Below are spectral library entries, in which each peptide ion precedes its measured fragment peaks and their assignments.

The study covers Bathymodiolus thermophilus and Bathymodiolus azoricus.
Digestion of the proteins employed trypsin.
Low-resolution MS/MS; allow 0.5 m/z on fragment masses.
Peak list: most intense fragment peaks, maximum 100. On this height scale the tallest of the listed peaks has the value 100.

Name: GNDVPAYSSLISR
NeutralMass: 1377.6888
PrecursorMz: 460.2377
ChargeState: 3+
mz: [147.12, 172.06, 175.10, 187.13, 191.09, 200.12, 201.21, 215.16, 218.18, 235.20, 243.18, 258.22, 260.31, 262.30, 263.16, 287.25, 288.33, 296.32, 314.26, 331.52, 332.26, 340.35, 341.38, 344.39, 347.40, 358.32, 367.83, 369.32, 370.33, 373.61, 375.35, 376.39, 386.26, 387.43, 389.46, 393.99, 394.99, 402.78, 413.39, 414.33, 415.56, 416.50, 417.37, 418.33, 424.42, 425.39, 428.58, 436.00, 436.99, 437.78, 441.38, 442.36, 443.32, 444.42, 445.29, 446.43, 448.44, 450.94, 451.80, 453.64, 454.44, 479.42, 481.41, 484.45, 485.42, 488.37, 489.46, 493.87, 497.43, 502.93, 511.38, 515.56, 517.10, 525.17, 531.37, 532.28, 537.75, 543.48, 545.17, 546.62, 550.44, 554.26, 555.38, 559.68, 561.31, 575.33, 576.49, 581.23, 586.39, 593.95, 595.25, 602.52, 604.44, 662.51, 663.42, 693.45, 717.34, 732.50, 873.47, 891.44]
intensity: [3, 1, 1, 2, 1, 3, 1, 2, 9, 2, 3, 2, 1, 6, 5, 2, 2, 2, 2, 9, 5, 2, 1, 1, 4, 2, 3, 4, 1, 14, 30, 3, 9, 1, 1, 2, 2, 4, 3, 2, 2, 2, 2, 5, 4, 3, 2, 1, 7, 2, 4, 100, 9, 5, 2, 2, 54, 11, 14, 2, 2, 7, 4, 2, 2, 17, 2, 22, 20, 17, 2, 2, 2, 2, 2, 2, 3, 1, 2, 3, 7, 2, 1, 29, 2, 6, 2, 1, 2, 2, 3, 4, 4, 3, 5, 3, 3, 2, 1, 1]
label: [null, null, null, null, null, null, null, null, null, null, null, null, null, "y2", null, null, null, null, null, null, null, null, null, null, null, null, null, null, null, null, "y3", "y3 isotope", "b4", "b4 isotope", null, null, null, "b8^2+", "y7^2+", null, null, null, null, null, null, null, null, null, null, null, null, null, null, null, null, null, "y8^2+", null, null, null, null, null, null, null, null, "y4", "y4 isotope", "b10-H2O^2+", "y9^2+", "b10^2+", null, null, null, null, null, null, null, null, null, null, null, "b6", null, "b11^2+", null, "y5", "y5 isotope", null, null, null, null, null, "y11^2+", "y6", null, null, "b7", null, null, null]
Probability correct: 99%